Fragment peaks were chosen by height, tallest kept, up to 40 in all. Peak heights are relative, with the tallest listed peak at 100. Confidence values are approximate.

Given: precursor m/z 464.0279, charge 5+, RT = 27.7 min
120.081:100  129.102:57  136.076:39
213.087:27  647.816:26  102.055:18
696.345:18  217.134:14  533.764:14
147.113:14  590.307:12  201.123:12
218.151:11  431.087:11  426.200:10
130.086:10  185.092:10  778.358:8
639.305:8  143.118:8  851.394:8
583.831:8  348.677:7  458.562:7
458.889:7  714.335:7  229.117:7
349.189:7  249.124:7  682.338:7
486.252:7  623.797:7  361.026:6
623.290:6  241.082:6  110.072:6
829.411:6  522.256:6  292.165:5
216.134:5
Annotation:
147.113  y1
218.151  y2
349.189  y3
486.252  y4
714.335  y6
851.394  y7
426.200  y7^2
533.764  y9^2
590.307  y10^2
647.816  y11^2
696.345  y12^2
292.165  b2
778.358  b6
129.102  y1-H2O
130.086  y1-NH3
201.123  y2-NH3
639.305  y11-NH3^2
185.092  int PD-CO
213.087  int PD
216.134  int SK
229.117  int VE
102.055  E immonium
110.072  H immonium
120.081  F immonium
136.076  Y immonium
Peptide call: YKVEEEFPDLSKHNNHMAK
Confidence: 99%
Alternatives: none close
Modifications: none
Elemental formula: C102H154N28O32S
Monoisotopic mass: 2315.1005 Da
Error: +1.1 ppm
Matched intensity: 80%
Protein match: creatine kinase (C7ASM1)

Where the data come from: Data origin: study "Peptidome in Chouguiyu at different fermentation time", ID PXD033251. Organism(s): Siniperca chuatsi. Experimental condition: material: fermented fish (Chouguiyu); treatment: spontaneous fermentation; time: 8 days fermentation; extract: peptide extract (0.01 M HCl, ethanol deproteinised). Was there a digestion step? No, the peptides were measured without protease treatment. For these measurements the instrument was Q Exactive HF and fragmentation was done by HCD.